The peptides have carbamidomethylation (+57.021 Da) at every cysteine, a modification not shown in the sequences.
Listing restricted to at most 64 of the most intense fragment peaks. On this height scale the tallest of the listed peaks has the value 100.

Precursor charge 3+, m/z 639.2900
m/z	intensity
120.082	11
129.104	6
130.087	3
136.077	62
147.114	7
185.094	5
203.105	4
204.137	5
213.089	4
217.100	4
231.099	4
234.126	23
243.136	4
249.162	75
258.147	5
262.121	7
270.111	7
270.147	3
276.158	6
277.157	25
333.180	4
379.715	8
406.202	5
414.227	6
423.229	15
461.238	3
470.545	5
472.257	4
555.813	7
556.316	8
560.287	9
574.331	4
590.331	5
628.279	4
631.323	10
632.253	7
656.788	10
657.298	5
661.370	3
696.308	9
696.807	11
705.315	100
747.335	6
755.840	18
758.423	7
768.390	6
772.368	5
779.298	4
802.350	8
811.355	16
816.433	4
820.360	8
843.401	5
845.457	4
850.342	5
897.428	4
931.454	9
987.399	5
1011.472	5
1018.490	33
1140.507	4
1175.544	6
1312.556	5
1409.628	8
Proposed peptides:
  YLETPGDENEHAHFQ[Deamidated]K, firm
Modified residues: deamidation on Q15; Elemental formula: C84H118N22O30; Theoretical neutral mass: 1914.8384 Da; Error: +5.1 ppm; Protein: Amyloid-beta precursor protein (APP, P05067); Organism: Homo sapiens
Peak annotations: [(147.114, "y1 +K"), (276.158, "y2 +Q[Deamidated]"), (423.229, "y3 +F"), (560.287, "y4 +H"), (631.323, "y5 +A"), (768.390, "y6 +H"), (897.428, "y7 +E"), (1011.472, "y8 +N"), (1140.507, "y9 +E"), (628.279, "y10++ +D"), (1312.556, "y11 +G"), (656.788, "y11++"), (1409.628, "y12 +P"), (705.315, "y12++"), (755.840, "y13++ +T"), (820.360, "y14++ +E"), (277.157, "b2 +YL"), (406.202, "b3 +E"), (747.335, "b13++"), (129.104, "y1-H2O"), (130.087, "y1-NH3"), (258.147, "y2-H2O"), (696.308, "y12-H2O++"), (696.807, "y12-NH3++"), (811.355, "y14-H2O++"), (249.162, "a2"), (203.105, "ET-CO internal"), (213.089, "ET-H2O internal"), (231.099, "ET internal"), (243.136, "LE internal"), (270.111, "PGD internal"), (120.082, "imm F"), (136.077, "imm Y")]

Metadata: Biological source: Homo sapiens. Proteins were cut into peptides with trypsin. How were the ions fragmented? By HCD.